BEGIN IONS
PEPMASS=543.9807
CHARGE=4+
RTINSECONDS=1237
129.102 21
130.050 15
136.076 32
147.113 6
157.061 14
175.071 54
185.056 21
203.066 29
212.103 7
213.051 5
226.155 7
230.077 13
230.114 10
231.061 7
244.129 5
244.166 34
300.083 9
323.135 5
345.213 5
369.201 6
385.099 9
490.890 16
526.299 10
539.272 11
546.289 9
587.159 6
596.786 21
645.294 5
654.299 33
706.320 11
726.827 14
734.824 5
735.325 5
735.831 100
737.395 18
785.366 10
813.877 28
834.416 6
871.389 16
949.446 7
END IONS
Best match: DSDNDGVYDDKDKC[Carbamidomethyl]SNTPK, confident
Monoisotopic mass: 2171.8913 Da; Bond coverage: 15 of 18; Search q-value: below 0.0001; Order taken from the database: D1-S2, D3-N4, S15-N16
Peak assignments: y1-H2O 129.10 | immonium Y 136.08 | y1 147.11 | a2 175.07 | b2-H2O 185.06 | b2 203.07 | y2-H2O 226.16 | internal DN 230.08 | internal DD 231.06 | internal DK 244.13 | y2 244.17 | b3-H2O 300.08 | y3 345.21 | y12^3+ 490.89 | y9^2+ 539.27 | y5 546.29 | b6-NH3 587.16 | y10^2+ 596.79 | y11-H2O^2+ 645.29 | y11^2+ 654.30 | y6 706.32 | y12-H2O^2+ 726.83 | y12^2+ 735.83 | y13^2+ 785.37 | y14^2+ 813.88 | y7 834.42 | y15^2+ 871.39 | y8 949.45

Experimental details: Organisms in this study: Sulfurospirillum multivorans and Sulfurospirillum cavolei NBRC 109482. Recorded for this sample: material: cells; extract: crude extract, short SDS gel cleanup. Protein cleavage by trypsin. Instrument = Orbitrap Fusion; fragmentation = HCD.